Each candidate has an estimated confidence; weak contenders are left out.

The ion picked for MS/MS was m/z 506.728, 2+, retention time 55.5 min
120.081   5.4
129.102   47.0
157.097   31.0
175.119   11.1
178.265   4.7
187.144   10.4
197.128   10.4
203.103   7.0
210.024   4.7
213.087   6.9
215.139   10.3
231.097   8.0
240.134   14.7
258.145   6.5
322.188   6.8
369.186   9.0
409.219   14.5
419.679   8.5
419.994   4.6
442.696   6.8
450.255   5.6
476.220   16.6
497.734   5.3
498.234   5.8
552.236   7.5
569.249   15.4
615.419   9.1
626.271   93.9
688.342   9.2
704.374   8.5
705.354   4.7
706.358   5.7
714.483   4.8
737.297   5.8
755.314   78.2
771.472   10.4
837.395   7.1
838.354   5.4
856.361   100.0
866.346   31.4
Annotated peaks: 856.361 [y(7)]; 626.271 [y(5)]; 755.314 [y(6)]; 129.102 [a(1)]; 157.097 [b(1)]; 569.249 [y(4)]; 240.134 [b(2)-H2O]; 409.219 [y(3)]; 175.119 [y(1)]; 419.679 [y(7)-H2O++]; 231.097 [int TE]; 203.103 [int TE-CO]; 213.087 [int TE-H2O]; 322.188 [y(2)]; 258.145 [b(2)]; 737.297 [y(6)-H2O]; 120.081 [F immonium]
Proposed sequence: [+43.0058]-LTEGC[+57.0215]SFR
Confidence: 90%
Lower-ranked matches: none in contention
Chemical formula: C41H65N13O15S | Calculated monoisotopic mass: 1011.4444 Da | Share of listed intensity explained: 70% | Bonds covered: 7 of 7 | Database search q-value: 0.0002 | Observed mass: 1011.441 Da

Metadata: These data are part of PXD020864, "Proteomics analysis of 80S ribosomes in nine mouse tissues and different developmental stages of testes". Organism of origin: Mus musculus. Experimental condition: material: liver; time: adult; extract: 80S ribosome (monosome) proteins. Proteins were cut into peptides with trypsin. Fragment spectra were generated by HCD and measured on Orbitrap Fusion Lumos.